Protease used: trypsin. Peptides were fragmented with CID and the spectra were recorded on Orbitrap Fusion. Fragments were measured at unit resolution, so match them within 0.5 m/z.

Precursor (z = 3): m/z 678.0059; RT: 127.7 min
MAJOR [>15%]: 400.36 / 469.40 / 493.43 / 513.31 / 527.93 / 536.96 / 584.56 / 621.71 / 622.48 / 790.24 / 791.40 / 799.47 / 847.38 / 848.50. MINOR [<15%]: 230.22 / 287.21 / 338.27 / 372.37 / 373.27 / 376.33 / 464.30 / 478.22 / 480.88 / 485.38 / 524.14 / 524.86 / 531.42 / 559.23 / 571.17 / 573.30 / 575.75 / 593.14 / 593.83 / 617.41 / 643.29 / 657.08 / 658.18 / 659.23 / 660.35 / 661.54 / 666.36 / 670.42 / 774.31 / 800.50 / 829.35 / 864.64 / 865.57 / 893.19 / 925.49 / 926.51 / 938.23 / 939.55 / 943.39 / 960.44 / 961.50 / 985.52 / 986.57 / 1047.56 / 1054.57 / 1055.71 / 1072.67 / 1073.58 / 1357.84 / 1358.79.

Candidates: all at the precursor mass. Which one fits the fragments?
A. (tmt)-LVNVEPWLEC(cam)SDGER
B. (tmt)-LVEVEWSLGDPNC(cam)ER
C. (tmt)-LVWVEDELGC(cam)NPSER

Select B ((tmt)-LVEVEWSLGDPNC(cam)ER). b and y ions matched to peaks: 1 for A, 15 for B and 1 for C.

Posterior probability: 99%
Peaks accounted for:
* 464.30 = y3
* 338.27 = y5++
* 790.24 = y6
* 847.38 = y7
* 960.44 = y8
* 480.88 = y8++
* 1047.56 = y9
* 524.14 = y9++
* 617.41 = y10++
* 571.17 = b3
* 670.42 = b4
* 799.47 = b5
* 400.36 = b5++
* 985.52 = b6
* 493.43 = b6++
* 1072.67 = b7
* 536.96 = b7++
* 593.83 = b8++
* 621.71 = b9++
* 1357.84 = b10
* 287.21 = y2-NH3
* 658.18 = y5-NH3
* 829.35 = y7-H2O
* 943.39 = y8-NH3
* 1054.57 = b7-H2O
* 527.93 = b7-H2O++
* 584.56 = b8-H2O++
* 659.23 = y5-NH3 M+1
* 800.50 = b5 M+1
* 848.50 = y7 M+1
* 961.50 = y8 M+1
* 986.57 = b6 M+1
* 1073.58 = b7 M+1